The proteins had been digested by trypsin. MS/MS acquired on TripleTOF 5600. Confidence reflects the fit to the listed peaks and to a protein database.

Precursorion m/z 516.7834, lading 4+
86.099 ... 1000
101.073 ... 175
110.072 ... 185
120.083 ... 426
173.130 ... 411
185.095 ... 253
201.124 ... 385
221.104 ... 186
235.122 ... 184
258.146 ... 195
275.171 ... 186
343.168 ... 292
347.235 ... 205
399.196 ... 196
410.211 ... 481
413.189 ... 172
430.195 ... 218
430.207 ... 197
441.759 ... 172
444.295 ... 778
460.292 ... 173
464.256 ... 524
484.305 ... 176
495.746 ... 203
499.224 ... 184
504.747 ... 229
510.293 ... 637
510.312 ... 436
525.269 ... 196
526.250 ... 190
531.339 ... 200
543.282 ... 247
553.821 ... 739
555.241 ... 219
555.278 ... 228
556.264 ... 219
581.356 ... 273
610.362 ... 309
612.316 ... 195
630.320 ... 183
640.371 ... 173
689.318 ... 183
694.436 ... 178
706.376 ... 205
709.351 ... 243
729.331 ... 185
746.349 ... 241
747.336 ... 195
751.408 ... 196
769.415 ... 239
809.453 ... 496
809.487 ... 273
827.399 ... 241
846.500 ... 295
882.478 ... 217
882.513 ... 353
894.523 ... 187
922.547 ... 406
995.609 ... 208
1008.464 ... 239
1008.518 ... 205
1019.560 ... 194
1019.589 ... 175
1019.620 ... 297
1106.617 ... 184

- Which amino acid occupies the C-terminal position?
  Lysine (K).

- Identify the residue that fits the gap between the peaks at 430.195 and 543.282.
  The spacing comes out at 113.087. That corresponds to leucine or isoleucine (L/I), residue mass 113.084.

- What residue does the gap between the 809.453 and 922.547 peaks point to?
  The residue matching the gap of 113.094 is leucine or isoleucine (L/I), residue mass 113.084.

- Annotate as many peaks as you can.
  86.099  imm. L/I
101.073  imm. Q
110.072  imm. H
173.130  a2
201.124  b2
347.235  y3
430.195  b4
510.293  y9(2+)
525.269  b5-H2O
526.250  b5-NH3
543.282  b5
553.821  y10(2+)
581.356  y5
610.362  y11(2+)
612.316  b6-H2O
630.320  b6
694.436  y6
809.453  y7
827.399  b8-H2O
922.547  y8
1019.589  y9
1106.617  y10

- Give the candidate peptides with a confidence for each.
  TVNDLSSQLSPLDLHPSLK
Match confidence: 99%
Competing matches: none in contention

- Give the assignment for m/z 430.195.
  m/z 430.195 is due to b4, that is, the first 4 residues (TVND), charge 1+.